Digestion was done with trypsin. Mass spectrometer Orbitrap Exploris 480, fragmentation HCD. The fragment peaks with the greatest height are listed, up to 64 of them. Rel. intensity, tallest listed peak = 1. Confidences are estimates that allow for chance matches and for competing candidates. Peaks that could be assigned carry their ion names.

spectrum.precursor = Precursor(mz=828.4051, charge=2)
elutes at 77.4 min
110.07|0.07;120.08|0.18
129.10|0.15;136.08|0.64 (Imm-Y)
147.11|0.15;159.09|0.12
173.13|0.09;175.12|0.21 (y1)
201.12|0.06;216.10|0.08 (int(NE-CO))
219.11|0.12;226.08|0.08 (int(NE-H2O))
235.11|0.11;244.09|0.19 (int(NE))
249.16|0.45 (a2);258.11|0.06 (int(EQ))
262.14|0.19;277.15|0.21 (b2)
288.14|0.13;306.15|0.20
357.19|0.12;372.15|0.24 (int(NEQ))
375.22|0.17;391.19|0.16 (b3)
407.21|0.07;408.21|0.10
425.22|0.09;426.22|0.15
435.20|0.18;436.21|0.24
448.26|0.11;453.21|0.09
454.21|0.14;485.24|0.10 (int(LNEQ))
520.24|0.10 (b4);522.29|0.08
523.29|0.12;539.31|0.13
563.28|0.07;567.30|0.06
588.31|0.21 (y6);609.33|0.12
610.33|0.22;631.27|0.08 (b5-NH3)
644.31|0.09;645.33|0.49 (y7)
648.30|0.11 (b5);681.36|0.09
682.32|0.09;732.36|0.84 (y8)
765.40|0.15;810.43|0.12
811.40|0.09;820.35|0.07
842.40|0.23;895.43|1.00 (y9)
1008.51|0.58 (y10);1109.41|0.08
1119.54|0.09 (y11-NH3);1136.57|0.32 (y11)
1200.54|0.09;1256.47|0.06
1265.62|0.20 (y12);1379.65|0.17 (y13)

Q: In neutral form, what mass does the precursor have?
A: From (m/z − 1.00728) × 2 we get 1654.796 Da.

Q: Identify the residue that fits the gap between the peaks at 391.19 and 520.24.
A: The interval measures 129.05 and matches glutamate (E), residue mass 129.04.

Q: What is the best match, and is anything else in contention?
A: YLNEQLYSGPSSAAR [0.99]

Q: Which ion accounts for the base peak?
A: The peak at m/z 895.43 comes from y9, that is, the last 9 residues (YSGPSSAAR), charge 1+.